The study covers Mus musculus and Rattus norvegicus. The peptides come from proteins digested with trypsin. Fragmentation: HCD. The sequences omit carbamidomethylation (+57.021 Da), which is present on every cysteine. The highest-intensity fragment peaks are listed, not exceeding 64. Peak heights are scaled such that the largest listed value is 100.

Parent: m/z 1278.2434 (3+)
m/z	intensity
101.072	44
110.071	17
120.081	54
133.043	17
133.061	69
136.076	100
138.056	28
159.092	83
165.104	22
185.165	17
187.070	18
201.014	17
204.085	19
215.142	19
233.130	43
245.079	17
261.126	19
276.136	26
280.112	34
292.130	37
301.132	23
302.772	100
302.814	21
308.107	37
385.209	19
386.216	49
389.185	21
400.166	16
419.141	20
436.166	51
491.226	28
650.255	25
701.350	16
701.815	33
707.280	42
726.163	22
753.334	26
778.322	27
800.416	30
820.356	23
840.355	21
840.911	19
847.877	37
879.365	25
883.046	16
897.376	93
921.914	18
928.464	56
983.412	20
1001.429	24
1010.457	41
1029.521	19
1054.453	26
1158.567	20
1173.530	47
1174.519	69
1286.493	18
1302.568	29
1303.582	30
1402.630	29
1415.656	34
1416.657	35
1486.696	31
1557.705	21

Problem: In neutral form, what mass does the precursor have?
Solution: With 1.00728 as the proton mass, (m/z − 1.00728) × 3 = 3831.708 Da.

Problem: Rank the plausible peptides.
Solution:
1) TQRPAM(+15.99)VQTEDEYQFCFQAALEYLGSFDHYAT [99%]

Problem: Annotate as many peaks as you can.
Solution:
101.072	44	Imm-Q
110.071	17	Imm-H
120.081	54	Imm-F
133.043	17	Imm-C(cam)
133.061	69	unassigned
136.076	100	Imm-Y
138.056	28	unassigned
159.092	83	unassigned
165.104	22	unassigned
185.165	17	unassigned
187.070	18	unassigned
201.014	17	unassigned
204.085	19	unassigned
215.142	19	unassigned
233.130	43	b4-H2O++
245.079	17	internal-ED
261.126	19	unassigned
276.136	26	internal-QF
280.112	34	internal-FC-CO
292.130	37	internal-YQ
301.132	23	internal-HY
302.772	100	unassigned
302.814	21	unassigned
308.107	37	internal-FC
385.209	19	internal-AALE
386.216	49	b3+
389.185	21	unassigned
400.166	16	internal-FDH
419.141	20	unassigned
436.166	51	internal-QFC
491.226	28	y4+
650.255	25	unassigned
701.350	16	b6+
701.815	33	b12++
707.280	42	unassigned
726.163	22	unassigned
753.334	26	y6+
778.322	27	unassigned
800.416	30	b7+
820.356	23	unassigned
840.355	21	y7+
840.911	19	unassigned
847.877	37	unassigned
879.365	25	y8-H2O+
883.046	16	unassigned
897.376	93	y8+
921.914	18	unassigned
928.464	56	b8+
983.412	20	unassigned
1001.429	24	unassigned
1010.457	41	y9+
1029.521	19	b9+
1054.453	26	unassigned
1158.567	20	b10+
1173.530	47	y10+
1174.519	69	unassigned
1286.493	18	unassigned
1302.568	29	y11+
1303.582	30	y11+ isotope
1402.630	29	b12+
1415.656	34	y12+
1416.657	35	y12+ isotope
1486.696	31	y13+
1557.705	21	y14+

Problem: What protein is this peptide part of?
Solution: Receptor-type tyrosine-protein phosphatase S (Ptprs, B0V2N1, Mus musculus), residues 1876 to 1907 (not unique: other genes encoding it, 1).

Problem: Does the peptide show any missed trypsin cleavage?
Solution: It has none.